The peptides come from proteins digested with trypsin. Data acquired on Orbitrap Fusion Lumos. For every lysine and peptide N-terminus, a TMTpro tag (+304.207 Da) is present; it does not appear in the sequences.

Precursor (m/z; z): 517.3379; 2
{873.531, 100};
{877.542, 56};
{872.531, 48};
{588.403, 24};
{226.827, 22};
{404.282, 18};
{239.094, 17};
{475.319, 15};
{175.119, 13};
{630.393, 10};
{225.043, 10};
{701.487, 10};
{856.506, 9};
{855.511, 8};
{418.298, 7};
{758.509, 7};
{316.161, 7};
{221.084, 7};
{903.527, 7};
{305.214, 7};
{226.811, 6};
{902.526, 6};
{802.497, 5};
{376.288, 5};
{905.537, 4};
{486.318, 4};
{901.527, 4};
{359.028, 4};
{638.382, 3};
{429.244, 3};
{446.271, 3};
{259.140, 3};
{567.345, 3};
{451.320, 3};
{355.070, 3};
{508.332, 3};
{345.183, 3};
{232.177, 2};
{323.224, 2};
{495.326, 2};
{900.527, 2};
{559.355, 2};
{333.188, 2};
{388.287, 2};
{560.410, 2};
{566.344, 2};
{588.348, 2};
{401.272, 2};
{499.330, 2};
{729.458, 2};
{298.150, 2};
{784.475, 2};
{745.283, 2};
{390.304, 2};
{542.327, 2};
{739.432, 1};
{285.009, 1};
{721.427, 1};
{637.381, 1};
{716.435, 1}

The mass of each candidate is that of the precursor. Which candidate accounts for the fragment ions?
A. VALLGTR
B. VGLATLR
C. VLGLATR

Candidate A.

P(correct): 99%
Marked peaks:
175.119,y1
259.140,y2-NH3
305.214,intact tag
316.161,y3-NH3
333.188,y3
376.288,a1
404.282,b1
429.244,y4-NH3
446.271,y4
475.319,b2
508.332,prec-H2O++
542.327,y5-NH3
559.355,y5
560.410,a3
588.403,b3
630.393,y6
701.487,b4
758.509,b5